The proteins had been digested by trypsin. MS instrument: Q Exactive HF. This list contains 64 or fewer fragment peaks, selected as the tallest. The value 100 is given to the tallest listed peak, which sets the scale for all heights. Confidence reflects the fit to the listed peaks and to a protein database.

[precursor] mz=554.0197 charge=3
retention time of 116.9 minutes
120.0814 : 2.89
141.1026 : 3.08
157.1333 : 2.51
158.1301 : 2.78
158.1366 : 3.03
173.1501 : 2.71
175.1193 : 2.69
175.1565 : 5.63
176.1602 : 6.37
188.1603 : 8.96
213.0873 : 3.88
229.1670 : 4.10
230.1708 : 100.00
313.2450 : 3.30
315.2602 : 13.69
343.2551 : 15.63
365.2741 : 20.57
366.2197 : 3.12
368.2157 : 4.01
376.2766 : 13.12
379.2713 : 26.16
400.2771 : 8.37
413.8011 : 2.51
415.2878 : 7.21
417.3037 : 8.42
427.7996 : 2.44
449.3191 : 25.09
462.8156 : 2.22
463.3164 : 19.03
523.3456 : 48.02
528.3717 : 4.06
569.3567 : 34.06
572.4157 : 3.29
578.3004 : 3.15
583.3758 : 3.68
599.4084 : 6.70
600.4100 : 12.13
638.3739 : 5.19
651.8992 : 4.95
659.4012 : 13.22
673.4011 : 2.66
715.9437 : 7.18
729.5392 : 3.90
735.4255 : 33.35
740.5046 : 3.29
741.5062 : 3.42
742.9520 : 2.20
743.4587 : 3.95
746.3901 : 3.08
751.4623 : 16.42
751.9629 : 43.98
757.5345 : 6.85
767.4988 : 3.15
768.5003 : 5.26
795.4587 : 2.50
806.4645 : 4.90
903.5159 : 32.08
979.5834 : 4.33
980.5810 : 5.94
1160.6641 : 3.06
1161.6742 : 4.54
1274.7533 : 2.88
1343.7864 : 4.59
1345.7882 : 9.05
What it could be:
1. (tmt)-IGK(tmt)PAPDFK(tmt)	99%
Formula: C70[13C]12H133N14[15N]3O18
Precursor mass error: +2.7 ppm
Intensity explained: 60%
Bond coverage: 8 of 8
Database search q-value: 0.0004
Measured neutral mass: 1659.037 Da
Order taken from the database: none
Labelled peaks: 376.28 is y1; 523.35 is y2; 638.37 is y3; 735.43 is y4; 368.22 is y4^2; 806.46 is y5; 903.52 is y6; 659.40 is y8^2; 343.26 is b1; 400.28 is b2; 757.53 is b3; 379.27 is b3^2; 427.80 is b4^2; 463.32 is b5^2; 569.36 is b7^2; 740.50 is b3-17; 315.26 is a1; 729.54 is a3; 213.09 is int(PD); 415.29 is int(GK(tmt)); 583.38 is int(GK(tmt)PA); 120.08 is immonium F; 230.17 is cleaved tag